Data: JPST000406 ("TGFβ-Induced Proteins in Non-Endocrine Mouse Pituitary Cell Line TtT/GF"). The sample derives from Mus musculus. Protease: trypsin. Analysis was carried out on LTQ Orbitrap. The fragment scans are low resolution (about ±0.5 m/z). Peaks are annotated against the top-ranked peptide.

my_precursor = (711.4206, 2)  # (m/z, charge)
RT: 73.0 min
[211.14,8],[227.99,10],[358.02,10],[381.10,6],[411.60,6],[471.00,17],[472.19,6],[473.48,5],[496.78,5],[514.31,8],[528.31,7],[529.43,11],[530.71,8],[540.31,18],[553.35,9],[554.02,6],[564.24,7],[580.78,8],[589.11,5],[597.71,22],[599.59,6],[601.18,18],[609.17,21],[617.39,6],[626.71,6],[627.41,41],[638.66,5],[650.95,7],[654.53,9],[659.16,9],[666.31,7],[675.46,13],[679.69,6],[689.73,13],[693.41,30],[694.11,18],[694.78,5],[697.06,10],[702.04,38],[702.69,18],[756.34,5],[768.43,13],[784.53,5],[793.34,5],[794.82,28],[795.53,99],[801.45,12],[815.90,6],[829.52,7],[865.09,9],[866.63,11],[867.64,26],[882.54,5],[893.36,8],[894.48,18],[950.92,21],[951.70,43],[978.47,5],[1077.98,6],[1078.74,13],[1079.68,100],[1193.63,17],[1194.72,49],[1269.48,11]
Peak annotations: {"795.53": "y7", "894.48": "y8 +V", "951.70": "y9 +G", "1193.63": "y11 +EL", "597.71": "y11^2", "358.02": "b3 +LDE", "471.00": "b4 +L", "528.31": "b5 +G", "627.41": "b6 +V", "1269.48": "b12", "211.14": "b2-18", "609.17": "b6-18", "702.04": "p-18^2", "472.19": "b4+i"}
Proposed peptide: LDELGVPLYAVVK[Label:13C(6)]
Confidence: near certain, 99%
Competing matches: none close
Modifications: a heavy SILAC label on K13; Chemical formula: C61[13C]6H110N14O19; Intensity explained: 36%; Cleavages seen: 6 of 12; Source protein: Peroxiredoxin-like 2A (Prxl2a, Q9CYH2); Observed mass: 1420.827 Da; Residues whose order the peaks leave open: L1-D2, P7-V12